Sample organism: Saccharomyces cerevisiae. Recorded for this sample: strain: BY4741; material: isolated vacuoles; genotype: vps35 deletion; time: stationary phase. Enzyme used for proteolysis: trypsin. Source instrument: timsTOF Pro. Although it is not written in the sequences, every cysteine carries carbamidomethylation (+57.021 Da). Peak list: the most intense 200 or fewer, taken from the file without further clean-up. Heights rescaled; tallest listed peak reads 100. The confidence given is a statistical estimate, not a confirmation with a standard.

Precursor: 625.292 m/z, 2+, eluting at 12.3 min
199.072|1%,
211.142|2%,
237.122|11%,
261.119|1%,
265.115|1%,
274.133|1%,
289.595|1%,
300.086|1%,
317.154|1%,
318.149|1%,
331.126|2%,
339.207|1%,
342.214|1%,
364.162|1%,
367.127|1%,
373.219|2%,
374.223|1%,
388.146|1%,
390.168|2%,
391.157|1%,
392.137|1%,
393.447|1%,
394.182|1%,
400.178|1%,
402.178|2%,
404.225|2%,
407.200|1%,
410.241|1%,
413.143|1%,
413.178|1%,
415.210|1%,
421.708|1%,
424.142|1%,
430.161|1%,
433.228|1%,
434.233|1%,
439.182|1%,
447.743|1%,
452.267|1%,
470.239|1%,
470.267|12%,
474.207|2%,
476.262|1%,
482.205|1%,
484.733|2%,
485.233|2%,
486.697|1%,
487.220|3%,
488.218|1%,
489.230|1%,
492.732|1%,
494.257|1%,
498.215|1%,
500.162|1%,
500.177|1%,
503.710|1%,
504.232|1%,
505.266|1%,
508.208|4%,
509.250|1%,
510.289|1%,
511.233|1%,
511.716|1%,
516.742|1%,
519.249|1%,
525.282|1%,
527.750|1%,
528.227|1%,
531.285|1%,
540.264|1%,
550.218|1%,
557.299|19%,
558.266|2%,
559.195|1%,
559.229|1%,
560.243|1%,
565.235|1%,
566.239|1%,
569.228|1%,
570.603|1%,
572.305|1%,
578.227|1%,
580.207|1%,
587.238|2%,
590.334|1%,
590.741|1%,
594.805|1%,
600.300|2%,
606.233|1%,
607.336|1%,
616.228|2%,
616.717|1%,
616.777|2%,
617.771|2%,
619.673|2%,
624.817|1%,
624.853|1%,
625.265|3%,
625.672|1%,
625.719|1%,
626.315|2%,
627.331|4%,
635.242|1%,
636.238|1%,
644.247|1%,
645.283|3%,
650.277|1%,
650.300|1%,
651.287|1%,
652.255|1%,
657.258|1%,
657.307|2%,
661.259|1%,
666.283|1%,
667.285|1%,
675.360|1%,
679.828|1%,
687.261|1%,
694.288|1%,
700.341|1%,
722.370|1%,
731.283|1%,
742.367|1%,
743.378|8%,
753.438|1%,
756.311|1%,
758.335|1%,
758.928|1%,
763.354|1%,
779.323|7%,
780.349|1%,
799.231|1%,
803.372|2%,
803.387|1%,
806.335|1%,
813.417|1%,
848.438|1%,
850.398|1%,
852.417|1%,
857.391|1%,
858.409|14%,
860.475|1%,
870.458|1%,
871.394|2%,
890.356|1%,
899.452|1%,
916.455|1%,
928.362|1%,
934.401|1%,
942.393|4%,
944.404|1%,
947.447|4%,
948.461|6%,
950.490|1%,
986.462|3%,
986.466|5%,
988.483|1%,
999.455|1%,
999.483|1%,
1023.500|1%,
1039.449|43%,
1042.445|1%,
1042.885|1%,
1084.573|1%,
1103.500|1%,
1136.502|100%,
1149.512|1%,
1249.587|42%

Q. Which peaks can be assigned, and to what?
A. y3 +TQR at 404.23; y4 +D at 519.25; y5 +M at 650.30; y6 +E at 779.32; y6^2+ at 390.17; y7 +Y at 942.39; y8 +P at 1039.45; y9 +P at 1136.50; b2 +LP at 211.14; b5 +PYE at 600.30; y8-NH3^2+ at 511.72; y9-NH3^2+ at 560.24; a5 at 572.31; prec-NH3^2+ at 616.78; prec at 1249.59; internal PPYE at 487.22

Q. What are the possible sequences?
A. LPPYEMDTQR
P(correct): 0.90